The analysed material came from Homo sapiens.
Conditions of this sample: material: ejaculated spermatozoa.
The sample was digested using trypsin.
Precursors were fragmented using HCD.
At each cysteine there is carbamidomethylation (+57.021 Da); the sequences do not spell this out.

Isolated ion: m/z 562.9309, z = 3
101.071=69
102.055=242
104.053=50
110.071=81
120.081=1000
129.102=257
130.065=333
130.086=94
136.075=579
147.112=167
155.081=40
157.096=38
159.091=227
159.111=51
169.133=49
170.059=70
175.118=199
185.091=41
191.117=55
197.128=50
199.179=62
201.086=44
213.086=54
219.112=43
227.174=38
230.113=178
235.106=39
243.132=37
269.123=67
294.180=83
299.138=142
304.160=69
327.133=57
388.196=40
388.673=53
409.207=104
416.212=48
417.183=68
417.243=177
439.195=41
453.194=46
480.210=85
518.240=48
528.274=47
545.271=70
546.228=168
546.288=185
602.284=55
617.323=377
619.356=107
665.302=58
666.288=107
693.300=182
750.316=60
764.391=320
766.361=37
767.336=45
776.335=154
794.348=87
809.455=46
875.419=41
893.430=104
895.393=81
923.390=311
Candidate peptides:
* RMEEFTEFAELER (confidence 99%)
Molecular formula: C73H111N19O25S; Matched intensity: 52%; Protein's organism: Homo sapiens
Matched peaks:
101.071=69 ?
102.055=242 immonium E
104.053=50 immonium M
110.071=81 ?
120.081=1000 immonium F
129.102=257 ?
130.065=333 ?
130.086=94 ?
136.075=579 ?
147.112=167 ?
155.081=40 ?
157.096=38 ?
159.091=227 ?
159.111=51 ?
169.133=49 ?
170.059=70 ?
175.118=199 y1+
185.091=41 ?
191.117=55 int FA-CO
197.128=50 ?
199.179=62 ?
201.086=44 int AE
213.086=54 ?
219.112=43 int FA
227.174=38 ?
230.113=178 ?
235.106=39 ?
243.132=37 int EL
269.123=67 ?
294.180=83 ?
299.138=142 ?
304.160=69 y2+
327.133=57 ?
388.196=40 ?
388.673=53 b6-H2O++
409.207=104 ?
416.212=48 ?
417.183=68 ?
417.243=177 y3+
439.195=41 ?
453.194=46 b7-H2O++
480.210=85 ?
518.240=48 a4+
528.274=47 y4-H2O+
545.271=70 ?
546.228=168 b4+
546.288=185 y4+
602.284=55 ?
617.323=377 y5+
619.356=107 ?
665.302=58 a5+
666.288=107 ?
693.300=182 b5+
750.316=60 ?
764.391=320 y6+
766.361=37 ?
767.336=45 ?
776.335=154 b6-H2O+
794.348=87 b6+
809.455=46 ?
875.419=41 y7-H2O+
893.430=104 y7+
895.393=81 a7+
923.390=311 b7+